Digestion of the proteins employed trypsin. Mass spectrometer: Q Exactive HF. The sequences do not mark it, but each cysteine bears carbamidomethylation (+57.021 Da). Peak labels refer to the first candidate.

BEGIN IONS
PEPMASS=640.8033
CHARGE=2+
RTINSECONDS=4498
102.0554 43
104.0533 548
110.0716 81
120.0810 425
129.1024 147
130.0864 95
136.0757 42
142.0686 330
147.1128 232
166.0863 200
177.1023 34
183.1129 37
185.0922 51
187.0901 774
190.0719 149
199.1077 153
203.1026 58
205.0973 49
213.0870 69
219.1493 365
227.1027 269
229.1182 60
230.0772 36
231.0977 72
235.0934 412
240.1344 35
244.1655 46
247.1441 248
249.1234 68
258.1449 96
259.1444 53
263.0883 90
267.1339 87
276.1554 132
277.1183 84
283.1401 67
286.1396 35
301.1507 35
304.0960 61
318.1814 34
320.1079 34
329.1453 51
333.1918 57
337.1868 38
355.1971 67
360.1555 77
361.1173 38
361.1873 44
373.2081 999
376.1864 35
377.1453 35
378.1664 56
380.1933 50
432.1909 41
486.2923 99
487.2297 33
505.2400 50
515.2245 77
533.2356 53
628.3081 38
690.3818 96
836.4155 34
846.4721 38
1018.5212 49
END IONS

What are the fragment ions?
y1 = 147.1128, y2 = 276.1554, y3 = 373.2081, y4 = 486.2923, y6 = 690.3818, y8 = 846.4721, y10 = 1018.5212, b2 = 263.0883, b3 = 320.1079, y1-H2O = 129.1024, y1-NH3 = 130.0864, y2-H2O = 258.1449, y3-H2O = 355.1971, a2 = 235.0934, int(GF-CO) = 177.1023, int(PE-CO) = 199.1077, int(GF) = 205.0973, int(PE) = 227.1027, int(GDG) = 230.0772, int(MGD) = 304.0960, int(GFI) = 318.1814, int(GDGV) = 329.1453, int(MGDG) = 361.1173, int(GVGF) = 361.1873, immonium E = 102.0554, immonium M = 104.0533, immonium F = 120.0810

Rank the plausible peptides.
- MMGDGVGFIPEK (confidence 0.99)

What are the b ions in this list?
b2 and b3.